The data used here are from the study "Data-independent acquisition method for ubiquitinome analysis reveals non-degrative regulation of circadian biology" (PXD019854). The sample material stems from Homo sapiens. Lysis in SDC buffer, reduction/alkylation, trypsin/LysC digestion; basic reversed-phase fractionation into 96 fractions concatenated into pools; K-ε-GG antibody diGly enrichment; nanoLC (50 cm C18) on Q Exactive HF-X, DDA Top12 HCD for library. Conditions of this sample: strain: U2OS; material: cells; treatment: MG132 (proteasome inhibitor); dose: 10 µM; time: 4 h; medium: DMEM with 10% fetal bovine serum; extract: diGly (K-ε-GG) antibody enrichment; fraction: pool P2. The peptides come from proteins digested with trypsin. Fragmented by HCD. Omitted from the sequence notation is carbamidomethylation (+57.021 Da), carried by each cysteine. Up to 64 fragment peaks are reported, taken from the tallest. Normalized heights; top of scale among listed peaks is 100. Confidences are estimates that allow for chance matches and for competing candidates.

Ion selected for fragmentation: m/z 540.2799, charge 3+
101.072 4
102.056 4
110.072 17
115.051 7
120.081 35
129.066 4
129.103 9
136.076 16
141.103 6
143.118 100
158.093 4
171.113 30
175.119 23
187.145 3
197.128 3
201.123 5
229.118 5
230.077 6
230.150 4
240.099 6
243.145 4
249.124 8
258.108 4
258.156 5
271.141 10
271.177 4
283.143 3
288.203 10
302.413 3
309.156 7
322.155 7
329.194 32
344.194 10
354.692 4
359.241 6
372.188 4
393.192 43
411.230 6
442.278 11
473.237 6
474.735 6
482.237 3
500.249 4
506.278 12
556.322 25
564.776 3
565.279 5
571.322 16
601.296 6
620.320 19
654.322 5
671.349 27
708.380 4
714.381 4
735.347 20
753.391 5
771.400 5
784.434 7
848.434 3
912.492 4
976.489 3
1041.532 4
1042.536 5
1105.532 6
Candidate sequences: {"GLTK(gg)EQIDNLAM(ox)R": "very high, 99%"}
Theoretical neutral mass: 1617.8145 Da
Cleavages seen: 10 of 12
Measured neutral mass: 1617.818 Da
Order taken from the database: G1-L2, T3-K4
Assigned peaks: 175.12 y1, 322.16 y2, 393.19 y3, 506.28 y4, 620.32 y5, 735.35 y6, 848.43 y7, 976.49 y8, 1105.53 y9, 171.11 b2, 771.40 b6, 158.09 y1-NH3, 258.16 y2-CH4SO, 329.19 y3-CH4SO, 442.28 y4-CH4SO, 556.32 y5-CH4SO, 671.35 y6-CH4SO, 784.43 y7-CH4SO, 912.49 y8-CH4SO, 1041.53 y9-CH4SO, 753.39 b6-H2O, 143.12 a2, 201.12 internal ID-CO, 229.12 internal ID, 230.08 internal DN, 240.10 internal EQ-H2O, 258.11 internal EQ, 344.19 internal TK(gg), 372.19 internal K(gg)E, 473.24 internal TK(gg)E, 482.24 internal K(gg)EQ-H2O, 500.25 internal K(gg)EQ, 601.30 internal TK(gg)EQ, 101.07 imm(Q), 102.06 imm(E), 1042.54 y9-CH4SO 13C